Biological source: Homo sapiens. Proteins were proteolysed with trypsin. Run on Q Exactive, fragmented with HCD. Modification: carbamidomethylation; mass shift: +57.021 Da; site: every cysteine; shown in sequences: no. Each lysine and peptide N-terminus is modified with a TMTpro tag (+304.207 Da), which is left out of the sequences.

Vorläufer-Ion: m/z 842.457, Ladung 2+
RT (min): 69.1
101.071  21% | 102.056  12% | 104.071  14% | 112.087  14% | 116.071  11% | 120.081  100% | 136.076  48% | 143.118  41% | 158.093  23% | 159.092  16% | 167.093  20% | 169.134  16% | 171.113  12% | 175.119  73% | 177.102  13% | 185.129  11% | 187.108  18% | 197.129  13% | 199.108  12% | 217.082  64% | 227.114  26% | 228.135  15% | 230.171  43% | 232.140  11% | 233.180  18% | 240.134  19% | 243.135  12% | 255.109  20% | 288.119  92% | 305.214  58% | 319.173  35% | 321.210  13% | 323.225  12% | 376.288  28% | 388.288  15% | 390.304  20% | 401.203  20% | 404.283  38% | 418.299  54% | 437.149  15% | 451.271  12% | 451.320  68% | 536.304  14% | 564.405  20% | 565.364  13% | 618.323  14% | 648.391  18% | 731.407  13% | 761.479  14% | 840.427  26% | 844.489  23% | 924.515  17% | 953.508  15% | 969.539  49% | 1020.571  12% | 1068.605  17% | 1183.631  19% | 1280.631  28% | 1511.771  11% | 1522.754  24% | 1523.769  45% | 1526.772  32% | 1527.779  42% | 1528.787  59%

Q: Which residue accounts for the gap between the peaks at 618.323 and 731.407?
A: A gap of 113.084 fits leucine or isoleucine (L/I), residue mass 113.084.

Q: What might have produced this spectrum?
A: VFCELLGLESGR (prob. 99%)

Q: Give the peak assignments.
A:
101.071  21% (?) | 102.056  12% (immonium E) | 104.071  14% (?) | 112.087  14% (immonium R-NH3) | 116.071  11% (?) | 120.081  100% (immonium F) | 136.076  48% (?) | 143.118  41% (?) | 158.093  23% (y1-NH3) | 159.092  16% (?) | 167.093  20% (?) | 169.134  16% (?) | 171.113  12% (?) | 175.119  73% (y1) | 177.102  13% (?) | 185.129  11% (?) | 187.108  18% (?) | 197.129  13% (?) | 199.108  12% (?) | 217.082  64% (?) | 227.114  26% (?) | 228.135  15% (?) | 230.171  43% (?) | 232.140  11% (y2) | 233.180  18% (?) | 240.134  19% (?) | 243.135  12% (?) | 255.109  20% (?) | 288.119  92% (?) | 305.214  58% (intact tag) | 319.173  35% (y3) | 321.210  13% (?) | 323.225  12% (?) | 376.288  28% (a1) | 388.288  15% (?) | 390.304  20% (?) | 401.203  20% (?) | 404.283  38% (b1) | 418.299  54% (?) | 437.149  15% (internal FCE) | 451.271  12% (?) | 451.320  68% (?) | 536.304  14% (?) | 564.405  20% (?) | 565.364  13% (?) | 618.323  14% (y6) | 648.391  18% (?) | 731.407  13% (y7) | 761.479  14% (?) | 840.427  26% (b4) | 844.489  23% (y8) | 924.515  17% (?) | 953.508  15% (b5) | 969.539  49% (?) | 1020.571  12% (?) | 1068.605  17% (?) | 1183.631  19% (?) | 1280.631  28% (y11) | 1511.771  11% (?) | 1522.754  24% (?) | 1523.769  45% (?) | 1526.772  32% (?) | 1527.779  42% (?) | 1528.787  59% (?)

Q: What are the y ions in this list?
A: y1, y2, y3, y6, y7, y8 and y11.